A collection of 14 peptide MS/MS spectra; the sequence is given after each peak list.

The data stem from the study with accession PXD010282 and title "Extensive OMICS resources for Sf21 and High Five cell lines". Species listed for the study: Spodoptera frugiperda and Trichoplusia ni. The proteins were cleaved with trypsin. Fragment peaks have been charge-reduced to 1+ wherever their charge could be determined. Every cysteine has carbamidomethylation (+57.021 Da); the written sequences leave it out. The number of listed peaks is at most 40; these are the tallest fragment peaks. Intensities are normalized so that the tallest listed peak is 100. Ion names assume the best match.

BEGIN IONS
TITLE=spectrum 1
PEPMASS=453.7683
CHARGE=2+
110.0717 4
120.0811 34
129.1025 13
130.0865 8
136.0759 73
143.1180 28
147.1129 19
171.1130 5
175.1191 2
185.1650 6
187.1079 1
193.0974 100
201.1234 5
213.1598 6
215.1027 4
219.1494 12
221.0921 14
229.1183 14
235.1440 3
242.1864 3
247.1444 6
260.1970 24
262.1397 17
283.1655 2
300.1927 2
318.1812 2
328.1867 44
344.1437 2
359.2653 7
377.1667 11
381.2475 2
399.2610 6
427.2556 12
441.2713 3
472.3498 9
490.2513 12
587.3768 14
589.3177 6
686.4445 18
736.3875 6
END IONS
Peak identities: 147.1129 [y1 +K], 260.1970 [y2 +I], 359.2653 [y3 +V], 472.3498 [y4 +L], 587.3768 [y5 +D], 686.4445 [y6 +V], 221.0921 [b2 +GY], 129.1025 [y1-H2O], 130.0865 [y1-NH3], 242.1864 [y2-H2O], 193.0974 [a2], 185.1650 [internal LV-CO], 187.1079 [internal VD-CO], 201.1234 [internal DL-CO], 213.1598 [internal LV], 215.1027 [internal VD], 229.1183 [internal DL], 328.1867 [internal VDL], 427.2556 [internal VDLV], 441.2713 [internal DLVI], 136.0759 [immonium Y]
Best hit: GYVDLVIK
Reliability: almost certain
Other candidates: none in contention
Mods: none
Chemical formula: C43H71N9O12
Calculated monoisotopic mass: 905.5222 Da

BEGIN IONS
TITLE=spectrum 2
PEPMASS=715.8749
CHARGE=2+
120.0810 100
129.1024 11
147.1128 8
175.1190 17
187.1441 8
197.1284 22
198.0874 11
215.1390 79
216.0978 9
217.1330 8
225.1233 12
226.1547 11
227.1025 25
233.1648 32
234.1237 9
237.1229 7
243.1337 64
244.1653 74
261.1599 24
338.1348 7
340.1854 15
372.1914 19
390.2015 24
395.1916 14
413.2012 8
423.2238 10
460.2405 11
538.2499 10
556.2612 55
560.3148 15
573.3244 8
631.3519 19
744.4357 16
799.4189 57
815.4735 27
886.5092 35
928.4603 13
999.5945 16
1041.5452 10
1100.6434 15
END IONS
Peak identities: 147.1128 [y1 +K], 244.1653 [y2 +P], 460.2405 [y4 +TD], 573.3244 [y5 +I], 799.4189 [y7 +PE], 928.4603 [y8 +E], 1041.5452 [y9 +L], 243.1337 [b2 +EL], 390.2015 [b3 +F], 129.1024 [y1-H2O], 226.1547 [y2-H2O], 225.1233 [b2-H2O], 372.1914 [b3-H2O], 215.1390 [a2], 227.1025 [internal EP], 233.1648 [internal LF-CO], 261.1599 [internal LF], 340.1854 [internal LEP], 556.2612 [internal PEITD], 120.0810 [immonium F]
Best hit: ELFLEPEITDPK
Reliability: almost certain
Other candidates: none in contention
Mods: none
Chemical formula: C66H103N13O22
Calculated monoisotopic mass: 1429.7341 Da
From protein: Flap endonuclease 1 (LOC118277548, A0A2H1V8V8)
Organism: Spodoptera frugiperda

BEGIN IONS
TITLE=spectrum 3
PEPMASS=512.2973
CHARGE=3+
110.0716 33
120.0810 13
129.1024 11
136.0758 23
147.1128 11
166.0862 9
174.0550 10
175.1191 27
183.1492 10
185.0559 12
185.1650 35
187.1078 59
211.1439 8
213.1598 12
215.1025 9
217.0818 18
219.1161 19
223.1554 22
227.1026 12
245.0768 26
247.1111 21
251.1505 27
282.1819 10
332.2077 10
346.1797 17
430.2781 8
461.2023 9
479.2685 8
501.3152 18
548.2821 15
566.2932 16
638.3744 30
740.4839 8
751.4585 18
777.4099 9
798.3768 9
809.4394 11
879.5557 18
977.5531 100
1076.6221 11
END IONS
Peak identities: 175.1191 [y1 +R], 430.2781 [y4 +LAA], 501.3152 [y5 +A], 638.3744 [y6 +H], 751.4585 [y7 +I], 977.5531 [y9 +PE], 1076.6221 [y10 +V], 213.1598 [b2 +LV], 185.1650 [a2], 346.1797 [internal VM[Oxidation]V], 548.2821 [internal PEIHA], 110.0716 [immonium H]
Best hit: LVM[Oxidation]VVPEIHALAAR
Reliability: almost certain
Other candidates: none in contention
Mods: oxidation on M3
Chemical formula: C69H119N19O18S
Calculated monoisotopic mass: 1533.8701 Da

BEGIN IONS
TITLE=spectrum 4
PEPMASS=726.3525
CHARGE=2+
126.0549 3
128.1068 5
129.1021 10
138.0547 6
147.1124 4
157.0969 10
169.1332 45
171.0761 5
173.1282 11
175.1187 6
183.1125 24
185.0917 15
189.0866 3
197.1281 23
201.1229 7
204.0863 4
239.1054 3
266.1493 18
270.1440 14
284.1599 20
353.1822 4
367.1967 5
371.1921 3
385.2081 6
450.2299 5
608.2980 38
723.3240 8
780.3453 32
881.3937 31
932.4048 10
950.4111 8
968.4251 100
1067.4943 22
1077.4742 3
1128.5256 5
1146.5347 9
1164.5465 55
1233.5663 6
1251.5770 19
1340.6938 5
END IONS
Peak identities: 175.1187 [y1 +R], 450.2299 [y4 +STS], 608.2980 [y6 +GT], 723.3240 [y7 +D], 780.3453 [y8 +G], 881.3937 [y9 +T], 968.4251 [y10 +S], 1067.4943 [y11 +V], 1164.5465 [y12 +P], 1251.5770 [y13 +S], 201.1229 [b2 +VT], 385.2081 [b4 +SP], 950.4111 [y10-H2O], 1146.5347 [y12-H2O], 1233.5663 [y13-H2O], 183.1125 [b2-H2O], 270.1440 [b3-H2O], 367.1967 [b4-H2O], 173.1282 [a2], 157.0969 [internal SP-CO], 169.1332 [internal PV-CO], 171.0761 [internal TS-H2O], 185.0917 [internal SP], 189.0866 [internal TS], 197.1281 [internal PV], 266.1493 [internal SPV-H2O], 284.1599 [internal SPV], 371.1921 [internal SPVS]
Best hit: VTSPVSTGDGTSTSR
Reliability: almost certain
Other candidates: none in contention
Mods: none
Chemical formula: C57H98N18O26
Calculated monoisotopic mass: 1450.6900 Da

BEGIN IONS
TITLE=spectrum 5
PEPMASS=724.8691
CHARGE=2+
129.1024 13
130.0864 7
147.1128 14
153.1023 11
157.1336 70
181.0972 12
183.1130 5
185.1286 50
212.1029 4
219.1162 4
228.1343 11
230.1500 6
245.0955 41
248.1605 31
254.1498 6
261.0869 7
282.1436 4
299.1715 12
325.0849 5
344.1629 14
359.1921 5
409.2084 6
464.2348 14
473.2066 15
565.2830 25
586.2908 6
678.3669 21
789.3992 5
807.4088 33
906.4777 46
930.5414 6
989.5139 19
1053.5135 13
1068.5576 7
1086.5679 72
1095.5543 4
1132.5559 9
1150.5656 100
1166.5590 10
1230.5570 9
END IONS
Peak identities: 147.1128 [y1 +K], 248.1605 [y2 +T], 464.2348 [y4 +SE], 565.2830 [y5 +T], 678.3669 [y6 +I], 807.4088 [y7 +E], 906.4777 [y8 +V], 1053.5135 [y9 +M[Oxidation]], 1150.5656 [y10 +P], 185.1286 [b2 +AL], 299.1715 [b3 +N], 129.1024 [y1-H2O], 130.0864 [y1-NH3], 230.1500 [y2-H2O], 359.1921 [y3-H2O], 789.3992 [y7-H2O], 989.5139 [y9-CH4SO], 1086.5679 [y10-CH4SO], 1132.5559 [y10-H2O], 282.1436 [b3-NH3], 157.1336 [a2], 212.1029 [internal NP], 228.1343 [internal LN], 245.0955 [internal PM[Oxidation]], 344.1629 [internal PM[Oxidation]V], 473.2066 [internal PM[Oxidation]VE], 586.2908 [internal PM[Oxidation]VEI]
Best hit: ALNPM[Oxidation]VEITSETK
Reliability: almost certain
Other candidates: none in contention
Mods: oxidation on M5
Chemical formula: C61H105N15O23S
Calculated monoisotopic mass: 1447.7228 Da
From protein: SUMO-activating enzyme subunit 1 (LOC118265833, A0A2H1WYD2)
Organism: Spodoptera frugiperda

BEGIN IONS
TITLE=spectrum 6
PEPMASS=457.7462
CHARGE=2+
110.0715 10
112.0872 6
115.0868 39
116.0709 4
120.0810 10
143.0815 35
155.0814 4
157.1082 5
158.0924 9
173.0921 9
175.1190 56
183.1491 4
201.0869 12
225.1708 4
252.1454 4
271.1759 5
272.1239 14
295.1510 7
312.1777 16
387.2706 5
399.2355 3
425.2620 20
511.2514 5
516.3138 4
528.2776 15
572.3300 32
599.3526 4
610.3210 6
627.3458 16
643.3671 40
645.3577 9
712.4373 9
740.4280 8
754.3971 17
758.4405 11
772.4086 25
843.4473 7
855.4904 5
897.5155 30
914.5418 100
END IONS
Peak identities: 175.1190 [y1 +R], 312.1777 [y2 +H], 425.2620 [y3 +L], 572.3300 [y4 +F], 643.3671 [y5 +A], 772.4086 [y6 +E], 843.4473 [y7 +A], 143.0815 [b2 +AA], 272.1239 [b3 +E], 157.1082 [y1-H2O], 158.0924 [y1-NH3], 295.1510 [y2-NH3], 754.3971 [y6-H2O], 115.0868 [a2], 173.0921 [internal AE-CO], 201.0869 [internal AE], 110.0715 [immonium H], 112.0872 [immonium R-NH3], 120.0810 [immonium F]
Best hit: AAEAFLHR
Reliability: almost certain
Other candidates: none in contention
Mods: none
Chemical formula: C41H63N13O11
Calculated monoisotopic mass: 913.4770 Da

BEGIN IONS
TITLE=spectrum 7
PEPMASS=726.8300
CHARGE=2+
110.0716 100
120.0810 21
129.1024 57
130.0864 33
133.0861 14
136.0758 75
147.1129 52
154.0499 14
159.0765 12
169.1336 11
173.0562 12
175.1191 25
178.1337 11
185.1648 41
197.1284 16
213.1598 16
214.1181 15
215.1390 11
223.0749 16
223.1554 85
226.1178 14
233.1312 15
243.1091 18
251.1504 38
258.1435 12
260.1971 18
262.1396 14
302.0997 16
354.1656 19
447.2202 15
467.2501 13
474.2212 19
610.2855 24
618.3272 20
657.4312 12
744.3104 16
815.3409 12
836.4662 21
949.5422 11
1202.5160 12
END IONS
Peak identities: 147.1129 [y1 +K], 447.2202 [y4 +GNE], 610.2855 [y5 +Y], 1202.5160 [y10], 251.1504 [b2 +HI], 744.3104 [b6], 129.1024 [y1-H2O], 130.0864 [y1-NH3], 258.1435 [y2-H2O], 223.1554 [a2], 110.0716 [immonium H], 120.0810 [immonium F], 136.0758 [immonium Y]
Best hit: HIDCAFVYGNEK
Reliability: highly likely
Other candidates: none in contention
Mods: only the fixed ones
Chemical formula: C64H93N17O20S
Calculated monoisotopic mass: 1451.6503 Da

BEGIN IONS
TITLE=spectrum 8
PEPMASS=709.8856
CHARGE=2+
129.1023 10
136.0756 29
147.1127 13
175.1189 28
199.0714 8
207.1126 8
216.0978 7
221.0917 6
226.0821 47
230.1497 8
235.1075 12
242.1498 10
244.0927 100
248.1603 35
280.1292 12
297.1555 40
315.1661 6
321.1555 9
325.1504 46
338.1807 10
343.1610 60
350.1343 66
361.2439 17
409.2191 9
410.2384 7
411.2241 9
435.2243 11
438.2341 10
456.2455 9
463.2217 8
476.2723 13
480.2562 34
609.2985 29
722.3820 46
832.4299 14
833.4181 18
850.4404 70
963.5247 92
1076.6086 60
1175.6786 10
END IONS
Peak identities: 175.1189 [y1 +R], 338.1807 [y2 +Y], 409.2191 [y3 +A], 480.2562 [y4 +A], 609.2985 [y5 +E], 722.3820 [y6 +L], 850.4404 [y7 +Q], 963.5247 [y8 +L], 1076.6086 [y9 +L], 1175.6786 [y10 +V], 244.0927 [b2 +EN], 343.1610 [b3 +V], 456.2455 [b4 +L], 321.1555 [y2-NH3], 832.4299 [y7-H2O], 833.4181 [y7-NH3], 226.0821 [b2-H2O], 325.1504 [b3-H2O], 438.2341 [b4-H2O], 216.0978 [a2], 315.1661 [a3], 207.1126 [internal AY-CO], 235.1075 [internal AY], 242.1498 [internal LQ], 136.0756 [immonium Y]
Best hit: ENVLLQLEAAYR
Reliability: almost certain
Other candidates: none in contention
Mods: none
Chemical formula: C63H103N17O20
Calculated monoisotopic mass: 1417.7565 Da

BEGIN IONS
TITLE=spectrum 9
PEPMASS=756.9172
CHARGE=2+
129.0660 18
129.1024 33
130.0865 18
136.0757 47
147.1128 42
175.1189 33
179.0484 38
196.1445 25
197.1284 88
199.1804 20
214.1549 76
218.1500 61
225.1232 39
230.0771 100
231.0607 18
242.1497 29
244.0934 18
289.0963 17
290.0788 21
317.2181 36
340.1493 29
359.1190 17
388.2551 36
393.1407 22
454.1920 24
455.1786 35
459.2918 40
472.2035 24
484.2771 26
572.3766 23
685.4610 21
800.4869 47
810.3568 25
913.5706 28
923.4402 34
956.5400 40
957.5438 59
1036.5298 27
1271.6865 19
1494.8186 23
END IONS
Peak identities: 147.1128 [y1 +K], 218.1500 [y2 +A], 317.2181 [y3 +V], 388.2551 [y4 +A], 459.2918 [y5 +A], 572.3766 [y6 +L], 685.4610 [y7 +L], 800.4869 [y8 +D], 913.5706 [y9 +L], 1271.6865 [y12 +DDQ], 242.1497 [b2 +QL], 472.2035 [b4 +DD], 129.1024 [y1-H2O], 130.0865 [y1-NH3], 225.1232 [b2-NH3], 340.1493 [b3-NH3], 454.1920 [b4-H2O], 455.1786 [b4-NH3], 810.3568 [b7-H2O], 923.4402 [b8-H2O], 1036.5298 [b9-H2O], 214.1549 [a2], 231.0607 [internal DD], 244.0934 [internal DQ], 359.1190 [internal DDQ]
Best hit: QLDDQLDLLAAVAK
Reliability: almost certain
Other candidates: none in contention
Mods: none
Chemical formula: C66H113N17O23
Calculated monoisotopic mass: 1511.8195 Da

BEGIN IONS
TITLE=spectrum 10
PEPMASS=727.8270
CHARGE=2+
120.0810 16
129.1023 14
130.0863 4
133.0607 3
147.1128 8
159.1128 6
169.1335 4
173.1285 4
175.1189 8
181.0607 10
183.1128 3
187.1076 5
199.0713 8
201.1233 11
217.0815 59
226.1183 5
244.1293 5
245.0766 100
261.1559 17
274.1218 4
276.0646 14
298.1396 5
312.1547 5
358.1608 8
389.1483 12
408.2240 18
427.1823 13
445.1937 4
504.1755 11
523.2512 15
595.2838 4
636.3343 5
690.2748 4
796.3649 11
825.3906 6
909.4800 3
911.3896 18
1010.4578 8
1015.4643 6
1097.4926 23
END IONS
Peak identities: 147.1128 [y1 +K], 261.1559 [y2 +N], 408.2240 [y3 +F], 523.2512 [y4 +D], 636.3343 [y5 +L], 796.3649 [y6 +C], 911.3896 [y7 +D], 1010.4578 [y8 +V], 1097.4926 [y9 +S], 245.0766 [b2 +DE], 358.1608 [b3 +I], 445.1937 [b4 +S], 129.1023 [y1-H2O], 130.0863 [y1-NH3], 244.1293 [y2-NH3], 427.1823 [b4-H2O], 217.0815 [a2], 159.1128 [internal SV-CO], 173.1285 [internal IS-CO], 183.1128 [internal IS-H2O], 187.1076 [internal SV], 201.1233 [internal IS], 274.1218 [internal CL], 276.0646 [internal DC], 389.1483 [internal DCL], 504.1755 [internal DCLD], 120.0810 [immonium F]
Best hit: DEISVDCLDFNK
Reliability: almost certain
Other candidates: none in contention
Mods: only the fixed ones
Chemical formula: C61H95N15O24S
Calculated monoisotopic mass: 1453.6395 Da

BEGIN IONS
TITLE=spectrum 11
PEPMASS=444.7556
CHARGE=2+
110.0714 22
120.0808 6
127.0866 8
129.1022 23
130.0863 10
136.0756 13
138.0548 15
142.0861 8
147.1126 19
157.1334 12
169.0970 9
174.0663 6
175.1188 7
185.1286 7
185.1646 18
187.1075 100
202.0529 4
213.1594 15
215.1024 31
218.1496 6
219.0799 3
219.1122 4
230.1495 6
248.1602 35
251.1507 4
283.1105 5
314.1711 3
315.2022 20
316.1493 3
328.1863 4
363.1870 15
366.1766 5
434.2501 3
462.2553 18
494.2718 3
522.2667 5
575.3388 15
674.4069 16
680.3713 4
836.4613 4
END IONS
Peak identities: 147.1126 [y1 +K], 248.1602 [y2 +T], 363.1870 [y3 +D], 462.2553 [y4 +V], 575.3388 [y5 +I], 674.4069 [y6 +V], 215.1024 [b2 +DV], 314.1711 [b3 +V], 129.1022 [y1-H2O], 130.0863 [y1-NH3], 230.1495 [y2-H2O], 187.1075 [a2], 185.1646 [internal VI-CO], 213.1594 [internal VI], 316.1493 [internal VDT], 328.1863 [internal IVD]
Best hit: DVVIVDTK
Reliability: almost certain
Other candidates: none in contention
Mods: none
Chemical formula: C39H69N9O14
Calculated monoisotopic mass: 887.4964 Da
From protein: Peptidyl-prolyl cis-trans isomerase (LOC118266399, A0A2H1VPI2)
Organism: Spodoptera frugiperda

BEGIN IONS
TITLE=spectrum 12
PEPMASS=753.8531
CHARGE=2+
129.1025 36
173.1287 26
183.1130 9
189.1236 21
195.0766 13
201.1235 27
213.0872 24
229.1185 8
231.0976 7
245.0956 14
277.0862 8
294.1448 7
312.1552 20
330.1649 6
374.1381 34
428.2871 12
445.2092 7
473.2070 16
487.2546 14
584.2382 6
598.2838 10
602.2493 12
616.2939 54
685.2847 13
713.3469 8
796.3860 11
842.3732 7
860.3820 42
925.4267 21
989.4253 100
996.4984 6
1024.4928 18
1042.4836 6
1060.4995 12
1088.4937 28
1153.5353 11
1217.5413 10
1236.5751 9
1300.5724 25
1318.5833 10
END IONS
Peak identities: 189.1236 [y2 +VA], 487.2546 [b5], 616.2939 [b6 +E], 713.3469 [b7 +P], 860.3820 [b8 +M[Oxidation]], 989.4253 [b9 +E], 1088.4937 [b10 +V], 1217.5413 [b11 +E], 1318.5833 [b12 +T], 598.2838 [b6-H2O], 796.3860 [b8-CH4SO], 842.3732 [b8-H2O], 925.4267 [b9-CH4SO], 1024.4928 [b10-CH4SO], 1153.5353 [b11-CH4SO], 1300.5724 [b12-H2O], 1060.4995 [a10], 173.1287 [internal TV-CO], 183.1130 [internal TV-H2O], 201.1235 [internal TV], 213.0872 [internal ET-H2O], 229.1185 [internal EV], 231.0976 [internal ET], 245.0956 [internal PM[Oxidation]], 277.0862 [internal M[Oxidation]E], 312.1552 [internal VET-H2O], 330.1649 [internal VET], 374.1381 [internal EPM[Oxidation]], 473.2070 [internal PM[Oxidation]EV], 602.2493 [internal PM[Oxidation]EVE]
Best hit: KTGAEEPM[Oxidation]EVETVA
Reliability: almost certain
Other candidates: none in contention
Mods: oxidation on M8
Chemical formula: C62H103N15O26S
Calculated monoisotopic mass: 1505.6919 Da

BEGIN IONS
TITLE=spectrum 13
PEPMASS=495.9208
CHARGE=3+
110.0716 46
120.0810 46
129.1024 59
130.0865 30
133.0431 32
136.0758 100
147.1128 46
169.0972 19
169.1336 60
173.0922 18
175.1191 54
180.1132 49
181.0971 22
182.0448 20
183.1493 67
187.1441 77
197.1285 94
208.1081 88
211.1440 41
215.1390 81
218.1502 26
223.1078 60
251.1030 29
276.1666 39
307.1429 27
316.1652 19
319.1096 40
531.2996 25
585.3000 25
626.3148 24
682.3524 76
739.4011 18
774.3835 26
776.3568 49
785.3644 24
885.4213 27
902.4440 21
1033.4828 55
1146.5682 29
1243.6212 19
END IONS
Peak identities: 147.1128 [y1 +K], 531.2996 [y4 +NNR], 774.3835 [y6 +QD], 902.4440 [y7 +Q], 1033.4828 [y8 +M], 1146.5682 [y9 +L], 1243.6212 [y10 +P], 129.1024 [y1-H2O], 130.0865 [y1-NH3], 885.4213 [y7-NH3], 215.1390 [a2]
Best hit: ELPLMQQDNNRK
Reliability: almost certain
Other candidates: none in contention
Mods: none
Chemical formula: C61H104N20O21S
Calculated monoisotopic mass: 1484.7406 Da
From protein: Guanine nucleotide exchange factor MSS4 homolog (LOC118277506, A0A2H1W6I8)
Organism: Spodoptera frugiperda

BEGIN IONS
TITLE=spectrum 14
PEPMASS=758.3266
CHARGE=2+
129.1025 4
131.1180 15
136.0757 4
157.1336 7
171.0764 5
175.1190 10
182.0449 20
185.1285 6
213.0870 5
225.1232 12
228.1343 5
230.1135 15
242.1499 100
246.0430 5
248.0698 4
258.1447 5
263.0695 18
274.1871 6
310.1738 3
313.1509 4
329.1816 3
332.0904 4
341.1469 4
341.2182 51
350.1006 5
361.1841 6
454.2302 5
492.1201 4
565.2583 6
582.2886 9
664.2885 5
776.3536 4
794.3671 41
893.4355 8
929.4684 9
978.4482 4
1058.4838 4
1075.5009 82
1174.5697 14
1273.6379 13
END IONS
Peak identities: 310.1738 [y2 +YK], 454.2302 [y4 +GS], 582.2886 [y5 +Q], 794.3671 [y7 +PD], 893.4355 [y8 +V], 263.0695 [b2 +DM[Oxidation]], 350.1006 [b3 +S], 129.1025 [y1-H2O], 565.2583 [y5-NH3], 776.3536 [y7-H2O], 332.0904 [b3-H2O], 492.1201 [b4-H2O], 341.1469 [internal PDQ], 136.0757 [immonium Y]
Best hit: DM[Oxidation]SCLVPDQGSYK
Reliability: almost certain
Other candidates: none in contention
Mods: oxidation on M2
Chemical formula: C62H98N16O24S2
Calculated monoisotopic mass: 1514.6381 Da